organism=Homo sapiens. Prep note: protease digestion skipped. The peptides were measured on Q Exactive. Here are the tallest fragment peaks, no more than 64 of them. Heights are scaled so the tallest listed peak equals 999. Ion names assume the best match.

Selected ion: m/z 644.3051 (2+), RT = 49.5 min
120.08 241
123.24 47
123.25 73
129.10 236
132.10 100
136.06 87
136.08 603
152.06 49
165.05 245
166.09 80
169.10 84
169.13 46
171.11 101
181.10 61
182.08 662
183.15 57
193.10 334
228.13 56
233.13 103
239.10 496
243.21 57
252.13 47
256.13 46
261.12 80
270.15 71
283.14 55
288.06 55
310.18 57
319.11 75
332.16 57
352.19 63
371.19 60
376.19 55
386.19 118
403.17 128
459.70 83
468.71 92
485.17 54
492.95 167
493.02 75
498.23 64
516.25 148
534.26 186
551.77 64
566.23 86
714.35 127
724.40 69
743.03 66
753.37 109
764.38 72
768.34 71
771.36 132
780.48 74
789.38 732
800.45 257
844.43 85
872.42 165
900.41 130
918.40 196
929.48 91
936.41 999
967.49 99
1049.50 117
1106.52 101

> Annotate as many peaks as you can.
182.08: y1 +Y
239.10: y2 +G
352.19: y3 +I
261.12: b2 +YP
332.16: b3 +A
534.26: b5 +TT
789.38: b8 +PTG
936.41: b9 +M(+15.99)
1049.50: b10 +I
1106.52: b11 +G
516.25: b5-H2O
714.35: b7-H2O
771.36: b8-H2O
872.42: b9-CH4SO
918.40: b9-H2O
233.13: a2
169.10: internal PA
171.11: internal IG
252.13: internal PAT-H2O
256.13: internal PTG
270.15: internal PAT
371.19: internal PATT
403.17: internal PTGM(+15.99)
136.08: Y immonium

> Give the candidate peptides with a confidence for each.
- YPATTPTGM(+15.99)IGY: high
- PYATTPTGM(+15.99)IGY: very low
These differ by one swap of neighbours.

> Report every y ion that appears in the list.
y1, y2 and y3.

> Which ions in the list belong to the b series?
b2, b3, b5, b8, b9, b10 and b11.

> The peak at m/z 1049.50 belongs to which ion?
Peak m/z 1049.50 -> b10: the first 10 residues (YPATTPTGMI), charge 1+.

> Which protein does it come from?
Phosphatidylinositol-binding clathrin assembly protein (PICALM, Q13492), residues 600 to 611.